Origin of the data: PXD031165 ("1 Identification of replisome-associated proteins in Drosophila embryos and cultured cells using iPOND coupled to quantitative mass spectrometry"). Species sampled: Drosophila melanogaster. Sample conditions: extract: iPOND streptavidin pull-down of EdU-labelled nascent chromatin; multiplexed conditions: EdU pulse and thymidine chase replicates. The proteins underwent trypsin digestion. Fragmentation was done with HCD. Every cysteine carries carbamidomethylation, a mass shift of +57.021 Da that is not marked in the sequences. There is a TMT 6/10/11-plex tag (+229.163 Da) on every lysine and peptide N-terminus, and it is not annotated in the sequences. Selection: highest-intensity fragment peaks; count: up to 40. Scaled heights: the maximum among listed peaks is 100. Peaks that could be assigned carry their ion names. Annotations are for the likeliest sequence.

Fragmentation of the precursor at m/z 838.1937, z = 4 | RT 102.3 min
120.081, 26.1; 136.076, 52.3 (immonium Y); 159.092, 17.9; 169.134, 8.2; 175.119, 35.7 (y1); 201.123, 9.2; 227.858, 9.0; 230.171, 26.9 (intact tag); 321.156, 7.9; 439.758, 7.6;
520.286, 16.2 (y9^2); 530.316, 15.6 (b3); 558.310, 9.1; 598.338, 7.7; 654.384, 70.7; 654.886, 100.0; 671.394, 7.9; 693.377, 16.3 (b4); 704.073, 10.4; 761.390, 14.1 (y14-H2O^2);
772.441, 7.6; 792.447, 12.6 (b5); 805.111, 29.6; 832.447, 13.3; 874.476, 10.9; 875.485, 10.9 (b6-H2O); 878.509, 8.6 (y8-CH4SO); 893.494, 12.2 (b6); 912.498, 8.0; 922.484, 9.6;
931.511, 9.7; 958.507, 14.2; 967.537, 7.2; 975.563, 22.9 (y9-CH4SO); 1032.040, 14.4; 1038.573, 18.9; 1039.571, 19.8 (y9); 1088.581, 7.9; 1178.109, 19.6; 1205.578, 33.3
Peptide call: SNVYVTLLNDLYSVSQADVPPEM(ox)APLIR
Estimated confidence: 60%
Not ruled out: other, probability 40%
Neutral mass: 3348.746 Da